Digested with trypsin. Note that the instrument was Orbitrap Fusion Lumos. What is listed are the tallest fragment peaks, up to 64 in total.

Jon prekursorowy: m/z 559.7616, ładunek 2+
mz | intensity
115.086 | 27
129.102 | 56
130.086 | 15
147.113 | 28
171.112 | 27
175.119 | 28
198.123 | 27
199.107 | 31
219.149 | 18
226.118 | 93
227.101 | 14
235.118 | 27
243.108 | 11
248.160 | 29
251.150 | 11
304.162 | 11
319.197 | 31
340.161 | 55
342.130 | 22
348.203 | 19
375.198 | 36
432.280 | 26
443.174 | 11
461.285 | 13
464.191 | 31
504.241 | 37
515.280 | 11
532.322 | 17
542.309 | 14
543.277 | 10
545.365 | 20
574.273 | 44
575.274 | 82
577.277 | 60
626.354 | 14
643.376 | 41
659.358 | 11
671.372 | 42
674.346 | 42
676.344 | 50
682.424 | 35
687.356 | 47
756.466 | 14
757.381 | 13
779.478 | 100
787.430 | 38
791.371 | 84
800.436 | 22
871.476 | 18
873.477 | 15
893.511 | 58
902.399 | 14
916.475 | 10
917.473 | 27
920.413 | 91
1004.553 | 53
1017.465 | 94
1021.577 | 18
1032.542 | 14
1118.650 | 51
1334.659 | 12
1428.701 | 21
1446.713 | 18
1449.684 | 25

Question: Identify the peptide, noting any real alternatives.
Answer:
#1 TPEDVIC[Carbamidomethyl]ER, 0.99

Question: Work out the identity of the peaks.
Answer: 171.11 is a2, 175.12 is y1, 199.11 is b2, 304.16 is y2, 342.13 is int PED, 443.17 is b4, 464.19 is y3, 577.28 is y4, 676.34 is y5, 791.37 is y6, 902.40 is y7-H2O, 920.41 is y7, 1017.47 is y8

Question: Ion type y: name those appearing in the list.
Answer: y1, y2, y3, y4, y5, y6, y7 and y8.